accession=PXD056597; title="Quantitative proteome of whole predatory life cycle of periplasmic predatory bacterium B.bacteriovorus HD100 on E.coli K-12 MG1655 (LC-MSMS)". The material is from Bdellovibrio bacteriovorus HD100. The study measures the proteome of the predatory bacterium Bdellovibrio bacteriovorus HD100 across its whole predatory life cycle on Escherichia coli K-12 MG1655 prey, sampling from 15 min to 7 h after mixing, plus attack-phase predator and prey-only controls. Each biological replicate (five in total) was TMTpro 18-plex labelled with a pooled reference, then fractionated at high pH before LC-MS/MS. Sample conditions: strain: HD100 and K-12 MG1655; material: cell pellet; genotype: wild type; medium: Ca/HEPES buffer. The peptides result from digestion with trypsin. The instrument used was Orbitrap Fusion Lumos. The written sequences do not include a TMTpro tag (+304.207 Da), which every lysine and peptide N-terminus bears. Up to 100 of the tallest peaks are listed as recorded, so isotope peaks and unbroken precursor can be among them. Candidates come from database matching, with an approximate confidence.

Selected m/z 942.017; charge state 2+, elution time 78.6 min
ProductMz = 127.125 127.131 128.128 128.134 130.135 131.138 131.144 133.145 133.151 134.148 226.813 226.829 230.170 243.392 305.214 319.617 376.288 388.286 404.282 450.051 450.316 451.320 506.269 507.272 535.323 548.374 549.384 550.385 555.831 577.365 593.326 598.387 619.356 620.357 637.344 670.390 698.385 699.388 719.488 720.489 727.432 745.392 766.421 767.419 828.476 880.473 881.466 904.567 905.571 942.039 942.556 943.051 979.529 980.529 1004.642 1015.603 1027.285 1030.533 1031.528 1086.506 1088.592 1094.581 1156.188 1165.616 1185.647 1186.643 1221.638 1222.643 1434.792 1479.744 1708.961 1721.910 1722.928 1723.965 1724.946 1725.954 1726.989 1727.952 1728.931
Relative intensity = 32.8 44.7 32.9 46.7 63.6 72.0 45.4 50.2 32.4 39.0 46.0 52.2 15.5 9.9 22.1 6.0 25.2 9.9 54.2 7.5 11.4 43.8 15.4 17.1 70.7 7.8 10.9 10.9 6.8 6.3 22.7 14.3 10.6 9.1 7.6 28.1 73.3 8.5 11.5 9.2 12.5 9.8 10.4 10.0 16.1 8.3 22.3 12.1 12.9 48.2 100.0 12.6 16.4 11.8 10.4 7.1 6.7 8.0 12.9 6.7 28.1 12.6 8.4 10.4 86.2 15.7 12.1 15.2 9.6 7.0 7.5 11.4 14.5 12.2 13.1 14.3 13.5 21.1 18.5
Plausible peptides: {"VMYPPYTEFK": 0.99}
Matched intensity: 55%; Bond coverage: 8 of 9; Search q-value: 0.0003; Source protein: Aldehyde dehydrogenase (aldH, Q6MKW1); Position in protein: 446-455; Protein's organism: Bdellovibrio bacteriovorus
Explained peaks: 1185.647 = y7 | 698.385 = b3 | 131.138 = tag reporter | 535.323 = b2 | 130.135 = tag reporter | 404.282 = b1 | 133.145 = tag reporter | 128.134 = tag reporter | 131.144 = tag reporter | 127.131 = tag reporter | 451.320 = y1 | 134.148 = tag reporter | 128.128 = tag reporter | 127.125 = tag reporter | 133.151 = tag reporter | 670.390 = a3 | 1088.592 = y6 | 376.288 = a1 | 593.326 = y7++ | 305.214 = cleaved tag | 828.476 = y4 | 1186.643 = y7 iso1 | 598.387 = y2 | 727.432 = y3 | 699.388 = b3 iso1 | 1479.744 = y9